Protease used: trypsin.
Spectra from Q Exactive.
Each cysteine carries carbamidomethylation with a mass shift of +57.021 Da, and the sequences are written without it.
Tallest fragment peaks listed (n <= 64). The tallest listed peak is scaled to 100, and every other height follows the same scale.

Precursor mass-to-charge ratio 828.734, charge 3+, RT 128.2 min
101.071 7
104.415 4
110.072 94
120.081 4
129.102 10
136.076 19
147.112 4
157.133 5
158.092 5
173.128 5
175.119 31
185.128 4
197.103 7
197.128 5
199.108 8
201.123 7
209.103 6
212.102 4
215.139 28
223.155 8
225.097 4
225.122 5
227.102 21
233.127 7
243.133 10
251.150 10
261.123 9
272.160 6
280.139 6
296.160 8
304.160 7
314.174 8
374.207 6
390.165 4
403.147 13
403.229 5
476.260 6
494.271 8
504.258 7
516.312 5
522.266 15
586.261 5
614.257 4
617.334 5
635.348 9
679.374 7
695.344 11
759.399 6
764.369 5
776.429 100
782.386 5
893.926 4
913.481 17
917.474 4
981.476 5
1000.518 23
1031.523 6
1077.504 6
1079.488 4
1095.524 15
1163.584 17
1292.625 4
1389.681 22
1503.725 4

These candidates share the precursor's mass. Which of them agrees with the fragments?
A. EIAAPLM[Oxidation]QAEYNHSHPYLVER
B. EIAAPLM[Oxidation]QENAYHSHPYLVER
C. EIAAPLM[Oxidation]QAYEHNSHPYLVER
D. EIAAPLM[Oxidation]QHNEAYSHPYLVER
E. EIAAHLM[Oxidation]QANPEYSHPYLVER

Best fit: E

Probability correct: 99%
Peaks accounted for:
Imm-Q	101.071
Imm-H	110.072
Imm-Y	136.076
IA-CO internal	157.133
y1-NH3	158.092
y1	175.119
IA internal	185.128
SH-CO internal	197.103
PE-CO internal	199.108
AH internal	209.103
NP internal	212.102
a2	215.139
HL-CO internal	223.155
SH internal	225.097
b2-H2O	225.122
PE internal	227.102
PY-CO internal	233.127
b2	243.133
HL internal	251.150
PY internal	261.123
AAH internal	280.139
b3-H2O	296.160
y2	304.160
b3	314.174
PYL internal	374.207
PEY internal	390.165
y3	403.229
a5	494.271
b5-H2O	504.258
y4	516.312
b5	522.266
PEYSH internal	614.257
b6-H2O	617.334
b6	635.348
y5	679.374
y11 2+	695.344
y6-NH3	759.399
b7-H2O	764.369
y6	776.429
b7	782.386
y7	913.481
b9	981.476
y8	1000.518
b10-CH4SO	1031.523
b10-H2O	1077.504
b10	1095.524
y9	1163.584
y10	1292.625
y11	1389.681
y12	1503.725